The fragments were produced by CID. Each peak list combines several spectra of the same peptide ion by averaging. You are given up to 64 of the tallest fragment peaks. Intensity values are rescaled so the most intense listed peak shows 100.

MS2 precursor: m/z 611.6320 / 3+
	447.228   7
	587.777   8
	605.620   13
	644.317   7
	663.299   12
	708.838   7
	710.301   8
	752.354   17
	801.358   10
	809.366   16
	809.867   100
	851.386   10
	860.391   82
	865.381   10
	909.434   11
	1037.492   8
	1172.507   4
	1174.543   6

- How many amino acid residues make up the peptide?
  Length: 15 residues.

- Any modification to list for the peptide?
  Yes, it carries deamidation on N3.

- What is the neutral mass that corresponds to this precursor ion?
  1831.874 Da, where the mass equals 3 times (m/z − 1.00728).

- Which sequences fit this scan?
  LTN[Deamidated]SELHQVFSEWNK, confident, 99%

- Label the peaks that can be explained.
  809.867	y13++
860.391	y14++
752.354	y12++
605.620	p-H2O+++
663.299	y5
909.434	y7
851.386	y14-H2O++
801.358	y13-NH3++
1037.492	y8
587.777	y9++
447.228	y3
644.317	y10++
708.838	y11++
1174.543	y9

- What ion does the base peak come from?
  The ion y13++ accounts for m/z 809.867: the last 13 residues (NSELHQVFSEWNK), charge 2+.